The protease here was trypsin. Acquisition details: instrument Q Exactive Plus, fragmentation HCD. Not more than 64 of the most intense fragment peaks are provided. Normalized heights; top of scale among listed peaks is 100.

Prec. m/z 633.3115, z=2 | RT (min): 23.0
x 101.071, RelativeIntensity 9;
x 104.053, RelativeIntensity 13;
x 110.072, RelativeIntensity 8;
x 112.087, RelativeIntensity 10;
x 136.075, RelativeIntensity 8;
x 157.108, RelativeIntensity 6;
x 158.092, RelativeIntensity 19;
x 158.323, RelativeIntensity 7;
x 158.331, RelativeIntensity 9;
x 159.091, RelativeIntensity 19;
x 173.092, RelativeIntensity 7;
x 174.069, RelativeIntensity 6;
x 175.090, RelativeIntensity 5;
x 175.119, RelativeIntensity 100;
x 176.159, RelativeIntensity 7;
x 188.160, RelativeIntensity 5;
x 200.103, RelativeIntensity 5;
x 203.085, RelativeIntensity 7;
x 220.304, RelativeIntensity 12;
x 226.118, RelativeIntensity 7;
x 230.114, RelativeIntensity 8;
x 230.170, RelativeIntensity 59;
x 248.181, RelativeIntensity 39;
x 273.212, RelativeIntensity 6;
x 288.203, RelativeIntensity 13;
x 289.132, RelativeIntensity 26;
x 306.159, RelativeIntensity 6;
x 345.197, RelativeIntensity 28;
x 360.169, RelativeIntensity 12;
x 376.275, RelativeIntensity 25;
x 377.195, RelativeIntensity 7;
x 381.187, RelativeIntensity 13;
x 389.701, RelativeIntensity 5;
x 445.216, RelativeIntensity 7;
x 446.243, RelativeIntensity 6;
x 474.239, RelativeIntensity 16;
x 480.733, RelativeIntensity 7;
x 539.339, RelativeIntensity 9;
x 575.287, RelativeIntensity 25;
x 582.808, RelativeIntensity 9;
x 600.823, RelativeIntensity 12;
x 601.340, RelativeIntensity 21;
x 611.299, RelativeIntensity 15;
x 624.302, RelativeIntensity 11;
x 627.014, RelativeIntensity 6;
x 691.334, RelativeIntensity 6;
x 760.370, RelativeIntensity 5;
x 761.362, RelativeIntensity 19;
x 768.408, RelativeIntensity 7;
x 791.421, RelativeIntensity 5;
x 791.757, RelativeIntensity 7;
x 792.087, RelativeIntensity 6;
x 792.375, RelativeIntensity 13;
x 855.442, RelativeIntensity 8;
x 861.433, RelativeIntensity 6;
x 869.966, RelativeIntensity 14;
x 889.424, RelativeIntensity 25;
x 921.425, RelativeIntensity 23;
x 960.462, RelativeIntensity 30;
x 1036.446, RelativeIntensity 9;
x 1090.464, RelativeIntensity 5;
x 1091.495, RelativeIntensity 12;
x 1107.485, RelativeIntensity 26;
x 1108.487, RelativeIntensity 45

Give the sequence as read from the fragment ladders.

Precursor m/z 633.3115 at 2+ works out to 1264.608 Da neutral mass.

y series (read from the C-terminus; start 19.018, water plus a proton):
y1 175.119: +156.101 = R
y2 306.159: +131.040 = M
y3 377.195: +71.036 = A
y5 691.334: +314.139 = a gap consistent with Q + W
y6 792.375: +101.041 = T
y7 921.425: +129.050 = E
MH+ minus the last y ion: 344.19 = D with the terminal +229.16

b-ion ladder, read starting at the N-terminus, from a single proton (1.007):
b1 345.197: +344.190 = D with the terminal +229.16
b2 474.239: +129.042 = E
b3 575.287: +101.048 = T
b4 761.362: +186.075 = W
b5 889.424: +128.062 = Q
b6 960.462: +71.038 = A
b7 1091.495: +131.033 = M
From the last b ion up to MH+ less water: 156.11 = R

The matched sequence, [TMT6plex]-DETWQAMR, has a theoretical mass of 1264.607 Da.

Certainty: high, 99%
Marked peaks: [(175.12, "y1 +R"), (306.16, "y2 +M"), (377.20, "y3 +A"), (691.33, "y5 +WQ"), (792.38, "y6 +T"), (921.43, "y7 +E"), (345.20, "b1 +[TMT6plex]-D"), (474.24, "b2 +E"), (575.29, "b3 +T"), (761.36, "b4 +W"), (889.42, "b5 +Q"), (960.46, "b6 +A"), (1091.50, "b7 +M"), (157.11, "y1-H2O"), (158.09, "y1-NH3"), (289.13, "y2-NH3"), (360.17, "y3-NH3"), (446.24, "a2"), (861.43, "a5"), (624.30, "parent-H2O^2"), (175.09, "int. AM-CO"), (200.10, "int. QA"), (203.09, "int. AM"), (101.07, "imm Q"), (104.05, "imm M"), (112.09, "imm R-NH3"), (159.09, "imm W"), (230.17, "intact tag")]